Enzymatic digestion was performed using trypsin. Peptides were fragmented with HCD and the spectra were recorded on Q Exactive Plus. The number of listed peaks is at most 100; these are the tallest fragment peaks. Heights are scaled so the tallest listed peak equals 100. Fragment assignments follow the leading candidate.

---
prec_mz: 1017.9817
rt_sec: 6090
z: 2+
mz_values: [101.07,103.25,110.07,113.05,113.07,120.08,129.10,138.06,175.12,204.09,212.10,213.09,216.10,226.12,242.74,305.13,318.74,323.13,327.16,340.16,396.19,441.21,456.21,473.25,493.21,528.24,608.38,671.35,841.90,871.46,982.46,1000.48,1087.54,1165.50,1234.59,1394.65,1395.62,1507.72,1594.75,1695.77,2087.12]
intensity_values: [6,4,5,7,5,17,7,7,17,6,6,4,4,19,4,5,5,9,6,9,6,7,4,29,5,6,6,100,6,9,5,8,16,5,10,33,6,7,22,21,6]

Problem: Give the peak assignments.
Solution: 175.12 = y1 +R; 473.25 = y4 +PSN; 671.35 = y6 +PT; 871.46 = y8 +SI; 1087.54 = y10 +SE; 1507.72 = y13 +LC(+57.02)F; 1594.75 = y14 +S; 212.10 = b2 +NP; 340.16 = b3 +Q; 441.21 = b4 +T; 528.24 = b5 +S; 323.13 = b3-NH3; 226.12 = int. PQ; 327.16 = int. PQT; 101.07 = immonium Q; 120.08 = immonium F

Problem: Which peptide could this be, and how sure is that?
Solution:
1. NPQTSLC(+57.02)FSESIPTPSNR: very high, 99%